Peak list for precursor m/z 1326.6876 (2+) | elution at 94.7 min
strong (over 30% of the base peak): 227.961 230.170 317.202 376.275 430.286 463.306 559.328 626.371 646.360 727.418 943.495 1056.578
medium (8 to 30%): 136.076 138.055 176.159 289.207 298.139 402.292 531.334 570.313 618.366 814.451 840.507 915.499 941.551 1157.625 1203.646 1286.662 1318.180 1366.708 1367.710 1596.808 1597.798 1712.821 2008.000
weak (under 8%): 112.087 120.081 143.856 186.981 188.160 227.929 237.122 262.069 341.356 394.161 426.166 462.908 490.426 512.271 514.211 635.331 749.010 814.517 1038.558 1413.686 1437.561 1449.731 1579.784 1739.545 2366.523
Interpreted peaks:
mz,ion
376.275,y1 +K[TMT6plex]
463.306,y2 +S
626.371,y3 +Y
727.418,y4 +T
840.507,y5 +I
941.551,y6 +T
1203.646,y8 +FD
1366.708,y9 +Y
317.202,b1 +[TMT6plex]-S
430.286,b2 +I
559.328,b3 +E
646.360,b4 +S
814.451,b6 +PA
943.495,b7 +E
1056.578,b8 +I
1157.625,b9 +T
1286.662,b10 +E
1449.731,b11 +Y
1596.808,b12 +F
1579.784,y11-17
1038.558,b8-18
289.207,a1
402.292,a2
531.334,a3
618.366,a4
915.499,a7
1318.180,parent-17^2
298.139,internal-PAE
394.161,internal-TEY
426.166,internal-YFD
512.271,internal-PAEIT
120.081,imm(F)
136.076,imm(Y)
230.170,intact tag
1367.710,y9 isotope
1597.798,b12 isotope
Matches:
1) [TMT6plex]-SIESPAEITEYFDTITYSK[TMT6plex] - 99%
PTMs: a TMT 6/10/11-plex tag on the N-terminus and a TMT 6/10/11-plex tag on K19
Molecular formula: C115[13C]8H188N22[15N]2O40
Share of listed intensity explained: 82%
Observed mass: 2651.361 Da
Residues whose order the peaks leave open: P5-A6

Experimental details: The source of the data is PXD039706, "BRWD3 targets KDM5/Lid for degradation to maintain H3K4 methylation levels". Species: Drosophila melanogaster. Experimental condition: material: embryos; time: 18-24 h after egg laying; extract: anti-HA immunoprecipitation; mixed conditions: BRWD3-HA IP and Oregon-R control IP, 3 replicates each. Peptides were generated by digestion with trypsin. Fragment spectra were generated by HCD and measured on Orbitrap Fusion.